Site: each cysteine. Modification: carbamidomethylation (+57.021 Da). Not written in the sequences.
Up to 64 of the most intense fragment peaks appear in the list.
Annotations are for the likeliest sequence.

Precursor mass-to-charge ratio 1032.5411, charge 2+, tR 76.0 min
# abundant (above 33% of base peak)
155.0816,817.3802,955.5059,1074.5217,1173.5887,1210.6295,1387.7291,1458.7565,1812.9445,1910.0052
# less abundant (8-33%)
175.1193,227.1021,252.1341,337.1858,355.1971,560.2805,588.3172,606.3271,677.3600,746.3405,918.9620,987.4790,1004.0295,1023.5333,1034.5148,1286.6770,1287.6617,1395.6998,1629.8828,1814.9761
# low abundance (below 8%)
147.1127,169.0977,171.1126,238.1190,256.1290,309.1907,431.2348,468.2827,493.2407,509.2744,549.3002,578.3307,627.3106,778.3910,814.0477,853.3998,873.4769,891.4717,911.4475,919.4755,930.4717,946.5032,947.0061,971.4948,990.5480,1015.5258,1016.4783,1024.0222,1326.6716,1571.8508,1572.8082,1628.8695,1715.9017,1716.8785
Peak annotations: 955.5059: y19^2; 155.0816: b2; 1910.0052: y19; 1458.7565: y14; 1812.9445: y18; 1074.5217: y10; 1173.5887: y11; 1387.7291: y13; 817.3802: y7; 252.1341: b3; 588.3172: b7-18; 746.3405: y6; 606.3271: b7; 175.1193: y1; 987.4790: y9; 677.3600: b8; 1004.0295: y20^2; 1286.6770: y12; 355.1971: int PSGI; 560.2805: y4; 1629.8828: y16 13C; 1023.5333: precursor-18^2; 873.4769: b10-18; 947.0061: y19-18^2 13C; 1628.8695: y16; 1024.0222: precursor-17^2; 1571.8508: y15; 171.1126: int GI; 431.2348: y3; 1715.9017: y17; 493.2407: b6; 946.5032: y19-18^2; 578.3307: a7; 930.4717: y8; 549.3002: int PPPSGI
Match: GPPPSGIATLVSGIAGEEQQR [0.99]
Modifications: none
Formula: C88H146N26O31
Theoretical neutral mass: 2063.0647 Da
Explained intensity: 75%
Cleavages seen: 18 of 20
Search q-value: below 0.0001
Protein match: Dynactin subunit 1 (DCTN1, Q14203)
Organism: Homo sapiens
Measured neutral mass: 2063.068 Da

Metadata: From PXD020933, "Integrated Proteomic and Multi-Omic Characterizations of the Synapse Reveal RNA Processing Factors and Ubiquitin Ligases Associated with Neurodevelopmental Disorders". Organisms in this study: Homo sapiens and Mus musculus. Proteolysis: trypsin. Peptides were fragmented with HCD and the spectra were recorded on Q Exactive.